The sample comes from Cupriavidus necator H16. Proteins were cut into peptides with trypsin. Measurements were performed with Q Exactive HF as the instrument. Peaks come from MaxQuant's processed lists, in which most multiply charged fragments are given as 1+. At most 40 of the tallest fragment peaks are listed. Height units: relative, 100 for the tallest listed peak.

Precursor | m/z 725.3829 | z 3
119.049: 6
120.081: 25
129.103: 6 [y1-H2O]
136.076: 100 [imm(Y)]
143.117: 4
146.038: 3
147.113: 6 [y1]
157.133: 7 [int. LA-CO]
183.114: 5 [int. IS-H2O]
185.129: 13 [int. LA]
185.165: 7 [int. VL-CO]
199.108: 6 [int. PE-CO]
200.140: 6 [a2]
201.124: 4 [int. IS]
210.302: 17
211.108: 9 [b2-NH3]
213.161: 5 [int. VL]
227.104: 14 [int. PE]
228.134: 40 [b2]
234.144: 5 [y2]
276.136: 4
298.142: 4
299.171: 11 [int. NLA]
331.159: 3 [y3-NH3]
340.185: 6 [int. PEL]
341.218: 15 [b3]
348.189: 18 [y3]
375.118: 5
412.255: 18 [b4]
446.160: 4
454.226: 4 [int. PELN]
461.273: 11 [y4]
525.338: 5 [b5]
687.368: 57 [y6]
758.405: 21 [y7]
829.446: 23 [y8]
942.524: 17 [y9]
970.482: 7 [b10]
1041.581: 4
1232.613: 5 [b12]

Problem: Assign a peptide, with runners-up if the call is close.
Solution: INLAISDGDAYVLAAPELNSK
Match confidence: high